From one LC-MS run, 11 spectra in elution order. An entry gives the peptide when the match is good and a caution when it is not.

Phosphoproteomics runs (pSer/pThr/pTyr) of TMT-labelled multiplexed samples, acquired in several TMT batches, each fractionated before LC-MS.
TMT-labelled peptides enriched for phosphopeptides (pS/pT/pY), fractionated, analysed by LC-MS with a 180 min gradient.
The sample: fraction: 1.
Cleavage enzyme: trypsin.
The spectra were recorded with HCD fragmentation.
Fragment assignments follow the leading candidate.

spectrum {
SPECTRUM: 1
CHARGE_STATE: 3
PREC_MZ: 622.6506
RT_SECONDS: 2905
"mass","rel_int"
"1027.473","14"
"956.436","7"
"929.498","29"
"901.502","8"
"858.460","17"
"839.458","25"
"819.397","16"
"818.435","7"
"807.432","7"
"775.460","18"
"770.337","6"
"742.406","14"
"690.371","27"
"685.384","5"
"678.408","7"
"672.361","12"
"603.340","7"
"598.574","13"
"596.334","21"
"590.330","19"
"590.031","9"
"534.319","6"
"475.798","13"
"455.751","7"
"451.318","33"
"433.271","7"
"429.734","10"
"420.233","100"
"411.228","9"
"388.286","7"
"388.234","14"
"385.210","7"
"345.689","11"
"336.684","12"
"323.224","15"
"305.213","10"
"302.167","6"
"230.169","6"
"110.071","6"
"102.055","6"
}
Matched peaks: 451.32 = y1, 685.38 = y3, 742.41 = y4, 839.46 = y5, 420.23 = y5²⁺, 455.75 = y6²⁺, 534.32 = b2, 956.44 = b6, 1027.47 = b7, 678.41 = y4-CH4SO, 775.46 = y5-CH4SO, 388.23 = y5-CH4SO²⁺, 411.23 = y5-H2O²⁺, 603.34 = b3-H3PO4, 690.37 = b4-H3PO4, 770.34 = b4-H2O, 858.46 = b6-H3PO4, 929.50 = b7-H3PO4, 305.21 = tag ion
Potential peptides:
  [TMTpro]-TQS[Phospho]SPAAPGSM[Oxidation]K[TMTpro] (50%)
  [TMTpro]-TQSS[Phospho]PAAPGSM[Oxidation]K[TMTpro] (45%)
The site of the modification is ambiguous.

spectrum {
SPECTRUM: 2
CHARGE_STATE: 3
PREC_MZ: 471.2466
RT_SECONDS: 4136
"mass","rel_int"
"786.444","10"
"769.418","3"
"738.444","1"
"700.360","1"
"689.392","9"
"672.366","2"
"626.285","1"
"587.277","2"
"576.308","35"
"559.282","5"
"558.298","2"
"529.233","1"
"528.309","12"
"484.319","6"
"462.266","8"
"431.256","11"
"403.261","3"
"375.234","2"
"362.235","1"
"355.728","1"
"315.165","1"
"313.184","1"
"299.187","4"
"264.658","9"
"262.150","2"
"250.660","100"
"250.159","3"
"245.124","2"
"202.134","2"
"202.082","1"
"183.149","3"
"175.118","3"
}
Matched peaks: 175.12 = y1, 262.15 = y2, 375.23 = y3, 462.27 = y4, 576.31 = y5, 689.39 = y6, 786.44 = y7, 362.24 = b1, 529.23 = b2, 626.29 = b3, 245.12 = y2-NH3, 558.30 = y5-H2O, 559.28 = y5-NH3, 672.37 = y6-NH3, 769.42 = y7-NH3, 431.26 = b2-H3PO4, 528.31 = b3-H3PO4, 738.44 = b5-H3PO4, 202.08 = internal-NS, 315.17 = internal-INS
Potential peptides:
  [TMTpro]-GS[Phospho]PPINSLSR (99%)

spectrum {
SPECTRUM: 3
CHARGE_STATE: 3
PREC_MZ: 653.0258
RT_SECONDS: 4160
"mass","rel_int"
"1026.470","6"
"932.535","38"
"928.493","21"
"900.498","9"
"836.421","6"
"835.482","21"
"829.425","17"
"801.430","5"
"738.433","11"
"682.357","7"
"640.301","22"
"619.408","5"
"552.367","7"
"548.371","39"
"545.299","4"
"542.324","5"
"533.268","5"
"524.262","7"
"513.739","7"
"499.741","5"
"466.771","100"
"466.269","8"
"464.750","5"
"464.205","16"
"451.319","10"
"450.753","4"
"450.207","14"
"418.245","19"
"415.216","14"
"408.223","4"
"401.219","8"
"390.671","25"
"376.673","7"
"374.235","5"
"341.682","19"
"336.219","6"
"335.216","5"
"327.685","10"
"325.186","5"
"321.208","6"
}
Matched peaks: 451.32 = y1, 548.37 = y2, 619.41 = y3, 640.30 = b3, 836.42 = b5, 542.32 = b3-H3PO4
Potential peptides:
  [TMTpro]-S[Phospho]PAPVQTATTAPK[TMTpro] (85%)

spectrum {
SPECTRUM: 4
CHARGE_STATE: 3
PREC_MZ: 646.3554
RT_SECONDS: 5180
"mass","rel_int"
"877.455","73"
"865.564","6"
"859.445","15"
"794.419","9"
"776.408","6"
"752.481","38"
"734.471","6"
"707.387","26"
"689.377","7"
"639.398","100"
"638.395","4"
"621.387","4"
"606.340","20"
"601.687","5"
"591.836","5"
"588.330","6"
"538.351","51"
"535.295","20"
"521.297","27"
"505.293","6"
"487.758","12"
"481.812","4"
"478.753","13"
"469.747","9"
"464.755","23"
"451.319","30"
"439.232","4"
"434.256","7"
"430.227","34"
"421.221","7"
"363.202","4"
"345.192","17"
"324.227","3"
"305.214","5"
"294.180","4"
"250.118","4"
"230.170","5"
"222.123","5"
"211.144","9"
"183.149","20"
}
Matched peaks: 451.32 = y1, 538.35 = y2, 639.40 = y3, 752.48 = y4, 865.56 = y5, 481.81 = y6²⁺, 434.26 = b1, 505.29 = b2, 606.34 = b3, 707.39 = b4, 794.42 = b5, 621.39 = y3-H2O, 734.47 = y4-H2O, 588.33 = b3-H2O, 689.38 = b4-H2O, 776.41 = b5-H2O, 877.46 = b6-H3PO4, 183.15 = internal-PL-CO, 211.14 = internal-PL, 324.23 = internal-PLL, 305.21 = tag ion
Potential peptides:
  [TMTpro]-EATTST[Phospho]PLLTSK[TMTpro] (90%)
  [TMTpro]-EATTS[Phospho]TPLLTSK[TMTpro] (5%)
The site of the modification is ambiguous.

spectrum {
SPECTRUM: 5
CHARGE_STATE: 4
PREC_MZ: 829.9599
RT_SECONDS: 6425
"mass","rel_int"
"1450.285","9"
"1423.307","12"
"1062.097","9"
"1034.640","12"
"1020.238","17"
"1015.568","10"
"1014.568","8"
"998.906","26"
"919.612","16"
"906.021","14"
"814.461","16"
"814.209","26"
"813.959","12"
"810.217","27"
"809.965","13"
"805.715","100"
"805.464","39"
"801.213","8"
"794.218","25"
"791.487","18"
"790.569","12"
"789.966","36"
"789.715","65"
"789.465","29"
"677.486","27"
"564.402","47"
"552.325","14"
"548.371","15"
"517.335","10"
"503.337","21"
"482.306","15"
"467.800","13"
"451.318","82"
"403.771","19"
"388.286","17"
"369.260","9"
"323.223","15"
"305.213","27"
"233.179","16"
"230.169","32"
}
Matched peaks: 451.32 = y1, 564.40 = y2, 677.49 = y3, 790.57 = y4, 919.61 = y5, 1034.64 = y6, 791.49 = y8²⁺, 906.02 = y11²⁺, 369.26 = b1²⁺, 403.77 = b2-H3PO4²⁺, 1014.57 = b3-H2O, 467.80 = b3-H3PO4²⁺, 517.34 = b4-H3PO4²⁺, 805.46 = prec-H3PO4⁴⁺, 813.96 = prec-CH4SO⁴⁺, 305.21 = tag ion, 805.72 = prec-H3PO4⁴⁺ iso1, 814.21 = prec-CH4SO⁴⁺ iso1, 814.46 = prec-CH4SO⁴⁺ iso2, 1015.57 = b3-H2O iso1
Potential peptides:
  [TMTpro]-K[TMTpro]S[Phospho]QVM[Oxidation]EVGGDK[TMTpro]DDEIILK[TMTpro] (98%)

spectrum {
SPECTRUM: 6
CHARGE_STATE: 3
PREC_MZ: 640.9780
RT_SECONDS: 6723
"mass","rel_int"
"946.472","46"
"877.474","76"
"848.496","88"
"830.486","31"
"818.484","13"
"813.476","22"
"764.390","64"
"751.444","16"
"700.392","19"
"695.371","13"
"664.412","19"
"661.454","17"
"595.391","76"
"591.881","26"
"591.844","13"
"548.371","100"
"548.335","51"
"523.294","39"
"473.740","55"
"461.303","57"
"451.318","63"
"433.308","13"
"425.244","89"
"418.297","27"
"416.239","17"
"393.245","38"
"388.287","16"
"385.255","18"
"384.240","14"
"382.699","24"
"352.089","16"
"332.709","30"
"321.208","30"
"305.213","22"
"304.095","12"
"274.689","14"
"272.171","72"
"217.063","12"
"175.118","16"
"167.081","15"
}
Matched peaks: 175.12 = y1, 272.17 = y2, 385.26 = y3, 595.39 = y5, 946.47 = y8, 473.74 = y8²⁺, 461.30 = b2, 548.34 = b3, 695.37 = b4, 664.41 = y6-H3PO4, 332.71 = y6-H3PO4²⁺, 751.44 = y7-H3PO4, 848.50 = y8-H3PO4, 764.39 = b5-H3PO4, 877.47 = b6-H3PO4, 433.31 = a2, 352.09 = internal-PSS[Phospho], 305.21 = tag ion
Potential peptides:
  [TMTpro]-GVSM[Oxidation]S[Phospho]LPSS[Phospho]PLLPR (98%)

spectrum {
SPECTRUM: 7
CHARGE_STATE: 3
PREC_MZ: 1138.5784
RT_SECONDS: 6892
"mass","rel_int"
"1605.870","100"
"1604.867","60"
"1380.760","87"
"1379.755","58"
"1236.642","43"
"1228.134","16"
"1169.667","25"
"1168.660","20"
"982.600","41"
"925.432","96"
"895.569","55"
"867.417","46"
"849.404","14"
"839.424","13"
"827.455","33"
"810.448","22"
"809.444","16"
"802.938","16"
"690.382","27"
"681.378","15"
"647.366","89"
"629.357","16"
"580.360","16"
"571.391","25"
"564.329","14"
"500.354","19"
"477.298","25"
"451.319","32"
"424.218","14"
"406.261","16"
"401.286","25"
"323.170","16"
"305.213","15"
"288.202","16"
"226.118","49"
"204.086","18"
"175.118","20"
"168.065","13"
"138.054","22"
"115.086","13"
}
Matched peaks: 175.12 = y1, 288.20 = y2, 401.29 = y3, 500.35 = y4, 571.39 = y5, 895.57 = y8, 982.60 = y9, 1168.66 = y11, 1379.76 = y13, 690.38 = y13²⁺, 1604.87 = y15, 802.94 = y15²⁺, 406.26 = b1, 477.30 = b2, 564.33 = b3, 681.38 = y13-H2O²⁺, 647.37 = b4-H3PO4, 925.43 = b6-H2O, 226.12 = internal-PQ, 323.17 = internal-PPQ, 424.22 = internal-TPPQ, 305.21 = tag ion, 1169.67 = y11 iso1, 1380.76 = y13 iso1, 1605.87 = y15 iso1
Potential peptides:
  [TMTpro]-TAST[Phospho]PTPPQTGGSLEPQPNGESPQVAVIIR (85%)

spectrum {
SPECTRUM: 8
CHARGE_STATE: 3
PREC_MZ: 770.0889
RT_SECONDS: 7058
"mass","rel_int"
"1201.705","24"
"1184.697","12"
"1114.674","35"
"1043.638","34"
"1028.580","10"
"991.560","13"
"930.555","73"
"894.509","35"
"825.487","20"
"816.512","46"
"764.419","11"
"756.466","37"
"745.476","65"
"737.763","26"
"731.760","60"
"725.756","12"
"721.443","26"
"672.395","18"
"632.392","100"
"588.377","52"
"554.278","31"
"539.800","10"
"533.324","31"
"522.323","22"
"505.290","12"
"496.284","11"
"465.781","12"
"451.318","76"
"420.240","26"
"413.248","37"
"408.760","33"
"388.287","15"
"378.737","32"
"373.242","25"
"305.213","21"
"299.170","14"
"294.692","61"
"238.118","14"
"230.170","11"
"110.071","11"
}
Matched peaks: 451.32 = y1, 588.38 = y2, 294.69 = y2²⁺, 756.47 = y4, 378.74 = y4²⁺, 554.28 = y7²⁺, 420.24 = b1, 533.32 = b2, 632.39 = b3, 745.48 = b4, 816.51 = b5, 930.56 = b6, 1043.64 = b7, 1114.67 = b8, 1201.71 = b9, 825.49 = y5-H3PO4, 413.25 = y5-H3PO4²⁺, 505.29 = y7-H3PO4²⁺, 764.42 = prec-NH3³⁺, 299.17 = internal-LAN, 110.07 = imm(H), 305.21 = tag ion
Potential peptides:
  [TMTpro]-DLVLANLASPSS[Phospho]PAHK[TMTpro] (95%)

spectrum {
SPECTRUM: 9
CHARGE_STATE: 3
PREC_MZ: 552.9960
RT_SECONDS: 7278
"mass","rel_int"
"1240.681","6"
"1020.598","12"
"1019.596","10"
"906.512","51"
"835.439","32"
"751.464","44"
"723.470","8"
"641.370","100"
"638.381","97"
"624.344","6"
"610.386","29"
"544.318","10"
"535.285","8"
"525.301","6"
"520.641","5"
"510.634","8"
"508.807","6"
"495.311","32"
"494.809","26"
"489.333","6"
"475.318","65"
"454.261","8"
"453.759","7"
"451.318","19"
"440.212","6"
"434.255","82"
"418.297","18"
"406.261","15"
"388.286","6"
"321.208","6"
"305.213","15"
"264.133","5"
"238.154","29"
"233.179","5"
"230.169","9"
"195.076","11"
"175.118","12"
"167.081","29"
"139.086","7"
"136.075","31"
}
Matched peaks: 175.12 = y1, 544.32 = y4, 641.37 = y5, 906.51 = y8, 453.76 = y8²⁺, 1019.60 = y9, 418.30 = b1, 475.32 = b2, 638.38 = b3, 751.46 = b4, 624.34 = y5-NH3, 610.39 = a3, 723.47 = a4, 139.09 = internal-S[Dehydrated]P-CO, 167.08 = internal-S[Dehydrated]P, 264.13 = internal-S[Dehydrated]PP, 136.08 = imm(Y), 305.21 = tag ion, 454.26 = y8²⁺ iso1, 1020.60 = y9 iso1
Potential peptides:
  [TMTpro]-LGYLVS[Dehydrated]PPQQIR (85%)

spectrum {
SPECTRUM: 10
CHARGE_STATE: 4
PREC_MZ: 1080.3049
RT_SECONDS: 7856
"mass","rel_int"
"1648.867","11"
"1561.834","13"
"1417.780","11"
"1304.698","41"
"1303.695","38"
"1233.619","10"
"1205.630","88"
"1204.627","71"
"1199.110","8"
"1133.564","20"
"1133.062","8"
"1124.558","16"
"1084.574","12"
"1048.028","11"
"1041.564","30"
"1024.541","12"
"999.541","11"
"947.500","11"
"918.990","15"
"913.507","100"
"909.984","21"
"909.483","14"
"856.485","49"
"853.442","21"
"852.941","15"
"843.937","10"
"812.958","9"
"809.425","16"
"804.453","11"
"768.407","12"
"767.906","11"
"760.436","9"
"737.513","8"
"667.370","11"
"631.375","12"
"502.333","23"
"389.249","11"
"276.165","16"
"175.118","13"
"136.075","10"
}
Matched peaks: 175.12 = y1, 276.17 = y2, 389.25 = y3, 502.33 = y4, 631.38 = y5, 856.49 = y8, 913.51 = y9, 1041.56 = y10, 1204.63 = y11, 1303.70 = y12, 737.51 = b1, 667.37 = b6²⁺, 767.91 = b8²⁺, 1048.03 = b14²⁺, 1024.54 = y10-NH3, 809.43 = b9-H2O²⁺, 812.96 = b10-H3PO4²⁺, 852.94 = b10-H2O²⁺, 909.48 = b11-H2O²⁺, 1133.06 = b16-H2O²⁺, 1133.56 = b16-NH3²⁺, 1233.62 = b18-NH3²⁺, 136.08 = imm(Y), 768.41 = b8²⁺ iso1, 853.44 = b10-H2O²⁺ iso1, 909.98 = b11-H2O²⁺ iso1, 1205.63 = y11 iso1, 1304.70 = y12 iso1
Potential peptides:
  [TMTpro]-K[TMTpro]SS[Phospho]LTQSNTSLGSDSTLSSTSGSLVYQGPGAELLTR (35%)
  [TMTpro]-K[TMTpro]S[Phospho]SLTQSNTSLGSDSTLSSTSGSLVYQGPGAELLTR (25%)
  [TMTpro]-K[TMTpro]SSLT[Phospho]QSNTSLGSDSTLSSTSGSLVYQGPGAELLTR (15%)
  [TMTpro]-K[TMTpro]SSLTQS[Phospho]NTSLGSDSTLSSTSGSLVYQGPGAELLTR (5%)
The site of the modification is ambiguous.

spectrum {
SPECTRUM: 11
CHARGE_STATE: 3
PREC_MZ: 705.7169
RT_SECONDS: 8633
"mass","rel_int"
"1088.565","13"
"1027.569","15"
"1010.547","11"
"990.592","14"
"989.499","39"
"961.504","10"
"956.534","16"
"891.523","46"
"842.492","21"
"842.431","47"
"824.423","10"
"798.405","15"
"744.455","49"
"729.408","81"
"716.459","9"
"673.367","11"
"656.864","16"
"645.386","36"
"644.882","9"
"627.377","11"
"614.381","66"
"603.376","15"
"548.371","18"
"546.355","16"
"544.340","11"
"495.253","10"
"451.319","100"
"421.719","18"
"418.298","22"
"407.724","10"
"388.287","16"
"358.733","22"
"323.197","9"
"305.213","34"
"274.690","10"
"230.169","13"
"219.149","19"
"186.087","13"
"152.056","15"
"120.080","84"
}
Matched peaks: 451.32 = y1, 614.38 = y2, 729.41 = y3, 842.49 = y4, 956.53 = y5, 1027.57 = y6, 418.30 = b1, 842.43 = b5, 989.50 = b6, 1088.57 = b7, 1010.55 = y6-NH3, 544.34 = b3-H3PO4, 645.39 = b4-H3PO4, 744.46 = b5-H3PO4, 824.42 = b5-H2O, 891.52 = b6-H3PO4, 990.59 = b7-H3PO4, 961.50 = a6, 186.09 = internal-AN, 120.08 = imm(F), 305.21 = tag ion
Potential peptides:
  [TMTpro]-LGS[Phospho]TVFVANLDYK[TMTpro] (95%)